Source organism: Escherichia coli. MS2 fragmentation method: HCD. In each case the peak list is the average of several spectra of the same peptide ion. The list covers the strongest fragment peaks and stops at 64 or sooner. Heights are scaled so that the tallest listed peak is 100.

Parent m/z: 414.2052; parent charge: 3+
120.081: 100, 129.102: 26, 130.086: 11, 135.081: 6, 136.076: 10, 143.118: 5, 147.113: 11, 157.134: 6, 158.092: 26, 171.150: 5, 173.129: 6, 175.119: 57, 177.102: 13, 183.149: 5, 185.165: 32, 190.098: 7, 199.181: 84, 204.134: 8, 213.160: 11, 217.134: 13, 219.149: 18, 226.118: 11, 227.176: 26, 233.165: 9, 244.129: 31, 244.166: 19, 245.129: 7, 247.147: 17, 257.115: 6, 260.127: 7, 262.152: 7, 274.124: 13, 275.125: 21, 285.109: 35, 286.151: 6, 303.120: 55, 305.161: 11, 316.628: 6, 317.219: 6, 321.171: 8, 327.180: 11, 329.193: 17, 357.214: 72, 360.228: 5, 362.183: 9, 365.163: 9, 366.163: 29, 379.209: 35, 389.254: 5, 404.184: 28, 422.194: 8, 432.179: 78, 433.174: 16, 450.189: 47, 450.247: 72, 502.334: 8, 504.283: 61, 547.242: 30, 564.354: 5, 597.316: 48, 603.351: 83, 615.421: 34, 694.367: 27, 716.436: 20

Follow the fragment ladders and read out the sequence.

Since the precursor at m/z 414.2052 has charge 3+, its neutral mass is 1239.594 Da.

With water plus a proton (19.018) as the starting point, the y ladder from the C-terminus reads:
y1 175.119: +156.101 = R
y3 379.209: +204.090 = a gap (could be F + G, in either order)
y4 450.247: +71.038 = A
y5 597.316: +147.069 = F
y6 694.367: +97.051 = P
Beyond the last y ion, up to the whole peptide (MH+): 546.23 = an open gap

Here is the b series, read from the N-terminus and starting from a proton (1.007):
b? 303.120: +302.113 = an open gap
b? 450.189: +147.069 = F
b? 547.242: +97.053 = P

Result: (302.113 Da)FPPFA(204.090 Da)R, incomplete where a mass is shown.

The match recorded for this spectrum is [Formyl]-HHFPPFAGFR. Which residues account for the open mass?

302.113 Da is [Formyl]-HH, whose residues add up to 302.113.
204.090 Da is GF, whose residues add up to 204.090.
Total: 1239.594 Da calculated, 1239.594 Da from the precursor.

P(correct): 0.99
Interpreted peaks:
mz,ion
120.081,imm. F
158.092,y1-NH3+
175.119,y1+
217.134,int. FP-CO
245.129,int. FP
274.124,b4++
275.125,a2+
285.109,b2-H2O+
303.120,b2+
305.161,y2-NH3+
362.183,y3-NH3+
379.209,y3+
422.194,a3+
432.179,b3-H2O+
433.174,b3-H2O+ iso1
450.189,b3+
450.247,y4+
547.242,b4+
597.316,y5+
694.367,y6+